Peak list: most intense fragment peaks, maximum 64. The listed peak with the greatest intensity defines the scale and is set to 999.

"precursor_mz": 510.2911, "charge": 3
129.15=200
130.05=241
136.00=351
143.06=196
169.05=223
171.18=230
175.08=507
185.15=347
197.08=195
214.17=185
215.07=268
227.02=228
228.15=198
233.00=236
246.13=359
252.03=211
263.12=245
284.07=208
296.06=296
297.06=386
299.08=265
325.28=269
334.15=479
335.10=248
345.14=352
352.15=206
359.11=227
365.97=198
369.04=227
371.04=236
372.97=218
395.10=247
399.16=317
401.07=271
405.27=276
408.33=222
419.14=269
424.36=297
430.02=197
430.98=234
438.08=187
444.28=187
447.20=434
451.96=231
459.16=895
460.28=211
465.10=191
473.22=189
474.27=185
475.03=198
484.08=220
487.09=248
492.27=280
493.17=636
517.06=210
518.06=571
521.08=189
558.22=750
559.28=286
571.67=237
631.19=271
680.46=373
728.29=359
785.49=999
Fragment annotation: 175.08 [y1 +R]; 246.13 [y2 +A]; 345.14 [y3 +V]; 459.16 [y4 +N]; 558.22 [y5 +V]; 728.29 [y7 +GL]; 785.49 [y8 +G]; 263.12 [b2 +M(+15.99)D]; 334.15 [b3 +A]; 447.20 [b4 +L]; 518.06 [b5 +A]; 631.19 [b6 +L]; 372.97 [b7^2 +L]; 401.07 [b8^2 +G]; 460.28 [y4 iso1]; 559.28 [y5 iso1]
ID: M(+15.99)DALALLGGLVNVAR
Match probability: 0.99
Modified residues: oxidation on M1
Elemental formula: C66H117N19O20S
Calculated monoisotopic mass: 1527.8443 Da
Error: +4.7 ppm
Matched intensity: 38%
Taxon: Mus musculus
Observed mass: 1527.851 Da
Residues whose order the peaks leave open: M1-D2, G9-L10

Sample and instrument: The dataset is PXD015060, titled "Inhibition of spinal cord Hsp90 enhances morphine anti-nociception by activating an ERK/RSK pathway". Species sampled: Mus musculus. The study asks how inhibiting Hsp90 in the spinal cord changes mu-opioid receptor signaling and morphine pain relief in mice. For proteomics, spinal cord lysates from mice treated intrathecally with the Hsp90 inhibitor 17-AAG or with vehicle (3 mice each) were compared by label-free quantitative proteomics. Sample details: material: spinal cord lysate; extract: SDS-PAGE gel slice, in-gel trypsin digest. Instrument = Orbitrap Fusion Lumos. Fragments were measured at unit resolution, so match them within 0.5 m/z.